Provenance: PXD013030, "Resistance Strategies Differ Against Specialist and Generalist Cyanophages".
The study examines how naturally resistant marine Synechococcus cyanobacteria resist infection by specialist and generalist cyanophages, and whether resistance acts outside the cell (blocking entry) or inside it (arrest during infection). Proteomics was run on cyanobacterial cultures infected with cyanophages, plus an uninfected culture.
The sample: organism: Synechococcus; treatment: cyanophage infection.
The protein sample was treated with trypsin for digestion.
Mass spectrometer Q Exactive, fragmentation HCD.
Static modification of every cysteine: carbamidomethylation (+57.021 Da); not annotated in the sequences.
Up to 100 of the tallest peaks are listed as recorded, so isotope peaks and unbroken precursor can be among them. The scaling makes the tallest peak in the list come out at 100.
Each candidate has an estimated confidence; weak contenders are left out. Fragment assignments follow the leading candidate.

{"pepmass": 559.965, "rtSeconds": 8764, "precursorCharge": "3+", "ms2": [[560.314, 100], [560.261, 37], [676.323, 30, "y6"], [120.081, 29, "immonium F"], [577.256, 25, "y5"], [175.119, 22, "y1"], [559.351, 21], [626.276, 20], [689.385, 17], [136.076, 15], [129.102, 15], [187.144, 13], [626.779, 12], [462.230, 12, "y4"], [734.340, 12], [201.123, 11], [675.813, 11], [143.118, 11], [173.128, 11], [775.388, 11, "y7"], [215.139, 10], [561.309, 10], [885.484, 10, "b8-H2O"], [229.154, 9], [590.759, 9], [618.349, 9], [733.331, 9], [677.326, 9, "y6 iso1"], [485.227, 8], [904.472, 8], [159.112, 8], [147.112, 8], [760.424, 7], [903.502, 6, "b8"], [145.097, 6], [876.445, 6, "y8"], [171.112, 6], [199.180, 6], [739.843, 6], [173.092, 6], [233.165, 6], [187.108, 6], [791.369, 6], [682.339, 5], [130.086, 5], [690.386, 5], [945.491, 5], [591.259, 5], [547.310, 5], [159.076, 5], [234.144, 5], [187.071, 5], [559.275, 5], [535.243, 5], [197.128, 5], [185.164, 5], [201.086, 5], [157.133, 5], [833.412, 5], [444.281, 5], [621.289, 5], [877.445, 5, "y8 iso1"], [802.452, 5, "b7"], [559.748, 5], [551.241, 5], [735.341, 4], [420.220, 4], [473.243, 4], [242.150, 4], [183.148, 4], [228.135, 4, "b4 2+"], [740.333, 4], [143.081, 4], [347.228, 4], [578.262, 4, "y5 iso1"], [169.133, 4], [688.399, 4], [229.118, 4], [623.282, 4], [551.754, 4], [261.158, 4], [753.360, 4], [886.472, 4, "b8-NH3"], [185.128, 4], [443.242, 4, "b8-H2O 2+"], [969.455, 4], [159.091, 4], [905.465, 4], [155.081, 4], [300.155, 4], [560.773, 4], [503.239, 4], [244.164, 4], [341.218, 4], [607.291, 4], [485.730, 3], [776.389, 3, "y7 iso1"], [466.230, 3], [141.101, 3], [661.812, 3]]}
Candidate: KTQPSFLTVVDSAER (high)
Chemical formula: C73H120N20O25; Backbone bonds with an ion: 7 of 14; Precursor neutral mass: 1676.873 Da; Order not fixed by the main ion series: K1-P4, S5-L7, S12-E14